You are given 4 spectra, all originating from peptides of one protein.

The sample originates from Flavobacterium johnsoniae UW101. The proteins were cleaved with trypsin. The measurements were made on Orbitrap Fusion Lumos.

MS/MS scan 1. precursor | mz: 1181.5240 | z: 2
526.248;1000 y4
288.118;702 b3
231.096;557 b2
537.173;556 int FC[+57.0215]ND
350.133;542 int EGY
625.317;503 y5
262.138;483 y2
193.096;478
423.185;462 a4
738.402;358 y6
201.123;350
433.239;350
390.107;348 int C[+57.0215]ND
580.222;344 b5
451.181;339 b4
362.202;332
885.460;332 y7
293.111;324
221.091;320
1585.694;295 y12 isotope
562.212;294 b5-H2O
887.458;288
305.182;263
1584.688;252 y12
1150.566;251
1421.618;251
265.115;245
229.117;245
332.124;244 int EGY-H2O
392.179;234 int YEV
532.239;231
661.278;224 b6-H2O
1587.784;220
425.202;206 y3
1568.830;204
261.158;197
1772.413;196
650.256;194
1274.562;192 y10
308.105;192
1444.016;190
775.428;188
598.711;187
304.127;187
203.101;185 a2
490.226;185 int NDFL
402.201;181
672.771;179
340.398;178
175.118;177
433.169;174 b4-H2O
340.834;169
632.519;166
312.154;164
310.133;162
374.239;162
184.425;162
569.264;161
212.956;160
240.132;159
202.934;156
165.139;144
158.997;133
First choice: TEGYEVVYFC[+57.0215]NDFLVTYDK [0.99]

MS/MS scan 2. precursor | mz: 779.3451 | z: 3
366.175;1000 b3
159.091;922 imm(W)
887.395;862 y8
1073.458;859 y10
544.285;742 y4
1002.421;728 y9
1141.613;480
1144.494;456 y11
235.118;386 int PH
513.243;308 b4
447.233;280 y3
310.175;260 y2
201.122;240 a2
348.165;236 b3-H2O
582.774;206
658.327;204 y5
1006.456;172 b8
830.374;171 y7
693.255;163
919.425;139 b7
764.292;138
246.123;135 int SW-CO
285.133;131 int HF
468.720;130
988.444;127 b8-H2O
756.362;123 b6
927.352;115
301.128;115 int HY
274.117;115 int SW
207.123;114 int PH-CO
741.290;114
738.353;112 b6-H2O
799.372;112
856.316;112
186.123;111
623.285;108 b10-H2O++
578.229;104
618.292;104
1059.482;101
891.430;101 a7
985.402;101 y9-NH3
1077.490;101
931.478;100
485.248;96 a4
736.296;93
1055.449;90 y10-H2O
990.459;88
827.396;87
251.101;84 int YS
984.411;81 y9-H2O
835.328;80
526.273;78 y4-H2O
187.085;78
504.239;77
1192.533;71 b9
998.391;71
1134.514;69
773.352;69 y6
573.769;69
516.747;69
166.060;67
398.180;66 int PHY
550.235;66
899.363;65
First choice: DLHFKDYSWAADGGDNPHYK [0.99]

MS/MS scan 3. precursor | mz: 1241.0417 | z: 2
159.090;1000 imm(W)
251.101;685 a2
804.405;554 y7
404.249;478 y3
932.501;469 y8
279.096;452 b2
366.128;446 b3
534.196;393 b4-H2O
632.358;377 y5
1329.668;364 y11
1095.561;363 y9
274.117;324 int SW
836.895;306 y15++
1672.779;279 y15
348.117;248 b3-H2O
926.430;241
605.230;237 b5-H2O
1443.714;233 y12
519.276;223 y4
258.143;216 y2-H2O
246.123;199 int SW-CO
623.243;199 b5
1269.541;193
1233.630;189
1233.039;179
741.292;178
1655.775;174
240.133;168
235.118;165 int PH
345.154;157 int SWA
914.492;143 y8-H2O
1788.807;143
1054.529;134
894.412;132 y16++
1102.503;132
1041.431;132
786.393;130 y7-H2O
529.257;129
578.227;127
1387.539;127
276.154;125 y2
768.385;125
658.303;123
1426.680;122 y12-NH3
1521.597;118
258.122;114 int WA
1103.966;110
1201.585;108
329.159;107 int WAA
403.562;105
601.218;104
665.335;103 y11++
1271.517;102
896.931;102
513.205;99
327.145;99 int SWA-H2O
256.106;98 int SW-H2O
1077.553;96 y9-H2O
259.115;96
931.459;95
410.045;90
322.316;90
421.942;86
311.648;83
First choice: DYSWAADGGDNPHYKGDLDKEK [0.99]

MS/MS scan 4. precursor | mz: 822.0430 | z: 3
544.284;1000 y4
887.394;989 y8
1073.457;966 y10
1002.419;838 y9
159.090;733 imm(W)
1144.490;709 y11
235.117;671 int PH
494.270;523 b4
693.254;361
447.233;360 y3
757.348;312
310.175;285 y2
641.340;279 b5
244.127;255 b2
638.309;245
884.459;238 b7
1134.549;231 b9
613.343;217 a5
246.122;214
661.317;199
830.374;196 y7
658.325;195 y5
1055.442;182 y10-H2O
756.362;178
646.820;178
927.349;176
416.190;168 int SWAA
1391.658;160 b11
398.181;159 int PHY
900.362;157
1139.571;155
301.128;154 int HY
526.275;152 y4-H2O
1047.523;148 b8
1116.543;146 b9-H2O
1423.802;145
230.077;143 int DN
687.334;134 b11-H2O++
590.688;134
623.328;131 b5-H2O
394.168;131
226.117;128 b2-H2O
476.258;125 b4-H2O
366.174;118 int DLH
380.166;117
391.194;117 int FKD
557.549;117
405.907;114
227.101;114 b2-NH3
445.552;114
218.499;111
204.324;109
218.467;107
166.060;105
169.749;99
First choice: KDLHFKDYSWAADGGDNPHYK [0.99]

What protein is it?
Uncharacterized protein (Fjoh_0916, A5FLH5).

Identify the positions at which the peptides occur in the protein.
KDLHFKDYSWAADGGDNPHYK (6-26), DLHFKDYSWAADGGDNPHYK (7-26), DYSWAADGGDNPHYKGDLDKEK (12-33), TEGYEVVYFCNDFLVTYDK (37-55).

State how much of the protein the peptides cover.
Coverage: 47 of 101 residues, 47%.